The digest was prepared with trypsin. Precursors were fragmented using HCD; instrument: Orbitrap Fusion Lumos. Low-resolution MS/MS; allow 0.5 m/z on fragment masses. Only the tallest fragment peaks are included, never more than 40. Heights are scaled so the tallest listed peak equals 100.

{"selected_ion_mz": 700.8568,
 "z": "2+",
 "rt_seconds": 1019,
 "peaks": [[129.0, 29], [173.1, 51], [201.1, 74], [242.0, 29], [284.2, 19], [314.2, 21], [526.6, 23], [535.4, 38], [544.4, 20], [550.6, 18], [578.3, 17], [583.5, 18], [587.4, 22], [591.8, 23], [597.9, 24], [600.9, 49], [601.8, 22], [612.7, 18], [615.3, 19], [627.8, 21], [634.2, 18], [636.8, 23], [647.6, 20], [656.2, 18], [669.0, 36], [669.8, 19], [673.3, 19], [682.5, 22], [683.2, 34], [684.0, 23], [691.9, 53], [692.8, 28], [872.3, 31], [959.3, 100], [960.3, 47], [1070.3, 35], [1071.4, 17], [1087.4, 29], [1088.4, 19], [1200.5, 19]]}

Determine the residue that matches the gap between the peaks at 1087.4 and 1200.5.
Gap of 113.1 observed, consistent with residue mass 113.1 for leucine or isoleucine (L/I).

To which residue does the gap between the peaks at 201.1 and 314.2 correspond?
Gap: 113.1 | Match: leucine or isoleucine (L/I) | Residue mass: 113.1

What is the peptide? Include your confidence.
SLLQSSEDEKHK [high, 99%]

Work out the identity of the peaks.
[(959.3, "y8"), (201.1, "b2"), (691.9, "p-18^2"), (173.1, "a2"), (600.9, "y10^2"), (960.3, "y8+i"), (535.4, "y9-18^2"), (872.3, "y7"), (129.0, "y1-18"), (1087.4, "y9"), (591.8, "y10-18^2"), (627.8, "b11^2"), (314.2, "b3"), (544.4, "y9^2"), (1200.5, "y10"), (284.2, "y2"), (1088.4, "y9+i"), (656.2, "y5")]